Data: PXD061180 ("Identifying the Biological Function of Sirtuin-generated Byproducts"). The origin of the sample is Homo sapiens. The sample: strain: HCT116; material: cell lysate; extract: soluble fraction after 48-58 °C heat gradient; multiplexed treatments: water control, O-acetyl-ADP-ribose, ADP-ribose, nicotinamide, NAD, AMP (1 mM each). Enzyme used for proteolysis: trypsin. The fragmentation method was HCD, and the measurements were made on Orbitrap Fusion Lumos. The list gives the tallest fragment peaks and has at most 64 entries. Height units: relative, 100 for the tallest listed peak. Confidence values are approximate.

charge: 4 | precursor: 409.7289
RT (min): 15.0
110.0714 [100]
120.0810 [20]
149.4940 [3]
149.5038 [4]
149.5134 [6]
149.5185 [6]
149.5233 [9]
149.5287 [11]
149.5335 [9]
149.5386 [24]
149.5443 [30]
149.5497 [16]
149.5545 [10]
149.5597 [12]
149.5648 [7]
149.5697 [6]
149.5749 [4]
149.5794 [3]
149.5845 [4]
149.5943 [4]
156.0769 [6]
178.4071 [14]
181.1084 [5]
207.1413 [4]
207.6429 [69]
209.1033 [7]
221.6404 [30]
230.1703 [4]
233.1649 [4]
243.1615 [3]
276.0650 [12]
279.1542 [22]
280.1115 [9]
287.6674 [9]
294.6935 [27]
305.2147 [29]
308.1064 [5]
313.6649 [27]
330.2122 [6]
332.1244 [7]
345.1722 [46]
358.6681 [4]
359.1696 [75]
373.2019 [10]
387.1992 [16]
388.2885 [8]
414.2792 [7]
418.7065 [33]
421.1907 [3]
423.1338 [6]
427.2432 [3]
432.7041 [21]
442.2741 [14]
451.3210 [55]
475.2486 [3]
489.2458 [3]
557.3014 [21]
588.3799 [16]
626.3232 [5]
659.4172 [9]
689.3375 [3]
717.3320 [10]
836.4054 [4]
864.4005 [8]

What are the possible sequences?
(tmtpro)-HN(deam)C(cam)FLAHK(tmtpro)
Match confidence: 0.99

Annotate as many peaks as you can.
110.0714	immonium H
120.0810	immonium F
181.1084	internal AH-28
209.1033	internal AH
221.6404	b1(2+)
276.0650	internal N(deam)C(cam)
279.1542	b2(2+)
280.1115	internal C(cam)F-28
294.6935	y2(2+)
305.2147	tag ion
308.1064	internal C(cam)F
330.2122	y3(2+)
359.1696	b3(2+)
414.2792	a1
421.1907	internal C(cam)FL
423.1338	internal N(deam)C(cam)F
432.7041	b4(2+)
442.2741	b1
451.3210	y1
489.2458	b5(2+)
557.3014	b2
588.3799	y2
659.4172	y3
689.3375	a3
717.3320	b3
836.4054	a4
864.4005	b4

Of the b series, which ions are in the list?
b1, b2, b3, b4 and b5.